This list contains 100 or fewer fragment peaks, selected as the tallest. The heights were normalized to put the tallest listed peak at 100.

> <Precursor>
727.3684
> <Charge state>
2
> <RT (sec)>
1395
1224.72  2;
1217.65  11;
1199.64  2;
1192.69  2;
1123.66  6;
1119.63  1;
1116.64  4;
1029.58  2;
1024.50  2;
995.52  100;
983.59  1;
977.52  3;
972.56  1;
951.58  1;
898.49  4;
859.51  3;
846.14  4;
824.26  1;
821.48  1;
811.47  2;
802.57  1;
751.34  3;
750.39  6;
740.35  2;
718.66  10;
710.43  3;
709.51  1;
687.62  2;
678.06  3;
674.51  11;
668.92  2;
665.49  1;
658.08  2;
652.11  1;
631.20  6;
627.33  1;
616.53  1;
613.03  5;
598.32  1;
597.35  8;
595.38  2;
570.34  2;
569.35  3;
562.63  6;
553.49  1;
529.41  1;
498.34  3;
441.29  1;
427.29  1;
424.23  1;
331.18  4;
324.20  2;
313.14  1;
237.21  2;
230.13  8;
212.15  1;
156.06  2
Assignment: NDTKPSTISYATR
Match confidence: very strong
Modifications: none; Bonds covered: 6 of 12; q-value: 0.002; Residues the ladder does not order: N1-D2, S6-T7, S9-R13
Explained peaks: 995.52: y9, 718.66: precursor-18^2, 597.35: y5, 230.13: b2, 562.63: y10^2, 1123.66: y10, 613.03: y11^2, 898.49: y8, 331.18: b3, 977.52: y9-18, 498.34: y9^2, 710.43: y6, 1224.72: y11, 598.32: y5 iso1

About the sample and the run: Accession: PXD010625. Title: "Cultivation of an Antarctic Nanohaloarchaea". The sample: run type: fraction series; organism: Candidatus Nanohaloarchaeum antarcticus with Halorubrum lacusprofundi (enrichment co-culture); material: cells (whole cell protein extract); extract: SDS-PAGE gel slice, in-gel trypsin digest; fraction: gel slice below 52 kDa. The protein sample was treated with trypsin for digestion. The spectra were recorded on Orbitrap Fusion Lumos. MS2 resolution: low (0.5 m/z tolerance).